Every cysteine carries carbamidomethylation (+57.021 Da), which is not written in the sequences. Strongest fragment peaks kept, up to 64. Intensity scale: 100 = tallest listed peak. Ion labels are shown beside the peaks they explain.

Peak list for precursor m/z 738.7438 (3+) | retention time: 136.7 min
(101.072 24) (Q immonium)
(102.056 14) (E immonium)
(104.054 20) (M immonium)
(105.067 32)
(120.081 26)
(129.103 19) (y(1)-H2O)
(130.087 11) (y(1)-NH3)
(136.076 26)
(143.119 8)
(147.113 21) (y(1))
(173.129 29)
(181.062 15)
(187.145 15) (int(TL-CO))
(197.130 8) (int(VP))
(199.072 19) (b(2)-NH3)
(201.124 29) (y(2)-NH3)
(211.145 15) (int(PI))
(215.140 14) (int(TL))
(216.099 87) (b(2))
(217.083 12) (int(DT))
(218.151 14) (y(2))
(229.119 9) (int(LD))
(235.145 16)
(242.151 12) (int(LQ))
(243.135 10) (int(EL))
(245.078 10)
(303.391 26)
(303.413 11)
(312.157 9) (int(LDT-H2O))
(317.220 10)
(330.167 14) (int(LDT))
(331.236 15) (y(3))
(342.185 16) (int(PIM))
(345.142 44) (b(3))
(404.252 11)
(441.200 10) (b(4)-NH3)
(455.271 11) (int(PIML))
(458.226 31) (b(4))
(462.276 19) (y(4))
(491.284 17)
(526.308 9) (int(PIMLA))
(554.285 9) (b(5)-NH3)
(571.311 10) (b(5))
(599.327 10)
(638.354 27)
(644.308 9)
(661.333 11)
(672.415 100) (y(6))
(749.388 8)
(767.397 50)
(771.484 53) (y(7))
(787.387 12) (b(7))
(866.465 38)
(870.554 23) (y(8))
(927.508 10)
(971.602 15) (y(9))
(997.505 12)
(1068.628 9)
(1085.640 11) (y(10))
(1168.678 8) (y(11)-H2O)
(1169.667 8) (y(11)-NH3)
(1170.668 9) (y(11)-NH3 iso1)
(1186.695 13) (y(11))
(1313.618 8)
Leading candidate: SQELLDTLQTNTVVPIMLAK (prob. 99%)
Elemental formula: C97H168N24O32S; Monoisotopic mass: 2213.1977 Da; Precursor mass error: +5.3 ppm; Matched intensity: 65%; Cleavages seen: 15 of 19; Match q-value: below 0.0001; From protein: LD36273p (sni, Q9W3H4); Protein's organism: Drosophila melanogaster; Residues whose order the peaks leave open: S1-Q2, D6-T7, L8-Q9, P15-I16

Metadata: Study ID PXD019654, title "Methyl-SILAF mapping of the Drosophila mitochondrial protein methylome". Organism(s): Drosophila melanogaster. Protease used: trypsin. Fragmentation mode: HCD.